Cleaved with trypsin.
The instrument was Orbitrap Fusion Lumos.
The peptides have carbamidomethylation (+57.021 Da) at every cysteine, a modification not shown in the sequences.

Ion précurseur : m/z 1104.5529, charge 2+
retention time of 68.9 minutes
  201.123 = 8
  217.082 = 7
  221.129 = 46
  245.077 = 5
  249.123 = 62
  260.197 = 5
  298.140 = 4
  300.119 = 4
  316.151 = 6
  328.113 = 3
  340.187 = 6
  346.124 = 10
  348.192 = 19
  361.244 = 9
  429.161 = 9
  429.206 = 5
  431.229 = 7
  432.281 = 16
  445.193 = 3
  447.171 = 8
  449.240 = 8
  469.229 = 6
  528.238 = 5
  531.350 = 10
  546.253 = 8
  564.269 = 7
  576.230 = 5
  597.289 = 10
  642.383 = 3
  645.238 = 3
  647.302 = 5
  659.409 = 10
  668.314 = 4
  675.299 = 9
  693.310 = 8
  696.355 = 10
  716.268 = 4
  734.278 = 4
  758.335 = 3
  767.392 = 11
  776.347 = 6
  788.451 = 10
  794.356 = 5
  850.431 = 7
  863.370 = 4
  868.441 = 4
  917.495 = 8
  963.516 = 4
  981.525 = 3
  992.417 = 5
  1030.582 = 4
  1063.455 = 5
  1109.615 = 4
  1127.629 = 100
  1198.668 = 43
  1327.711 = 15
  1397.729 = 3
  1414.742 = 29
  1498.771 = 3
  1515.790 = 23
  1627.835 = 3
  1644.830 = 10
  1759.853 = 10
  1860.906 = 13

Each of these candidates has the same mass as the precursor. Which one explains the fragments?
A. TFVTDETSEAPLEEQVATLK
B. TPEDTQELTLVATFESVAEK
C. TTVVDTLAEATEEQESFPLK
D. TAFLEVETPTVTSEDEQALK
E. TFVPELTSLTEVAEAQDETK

A, i.e. TFVTDETSEAPLEEQVATLK.

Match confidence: 99%
Annotated peaks: 1127.629 = y10; 249.123 = b2; 221.129 = a2; 1198.668 = y11; 1414.742 = y13; 1515.790 = y14; 348.192 = b3; 432.281 = y4; 1327.711 = y12; 1860.906 = y17; 1759.853 = y16; 788.451 = y7; 1644.830 = y15; 531.350 = y5; 597.289 = internal-PLEEQ; 696.355 = internal-PLEEQV; 659.409 = y6; 346.124 = internal-TDE; 361.244 = y3; 675.299 = b6-18; 546.253 = b5-18; 201.123 = internal-VT; 449.240 = b4; 917.495 = y8; 447.171 = internal-TDET; 693.310 = b6; 217.082 = internal-TD; 564.269 = b5; 431.229 = b4-18; 340.187 = internal-PLE; 316.151 = internal-VTD; 469.229 = internal-PLEE; 776.347 = b7-18; 992.417 = b9-18; 260.197 = y2; 1063.455 = b10-18; 245.077 = internal-DE; 794.356 = b7; 1109.615 = y10-18; 863.370 = b8-18; 298.140 = internal-EAP; 1030.582 = y9; 445.193 = internal-VTDE; 328.113 = internal-TDE-18; 642.383 = y6-17; 1498.771 = y14-17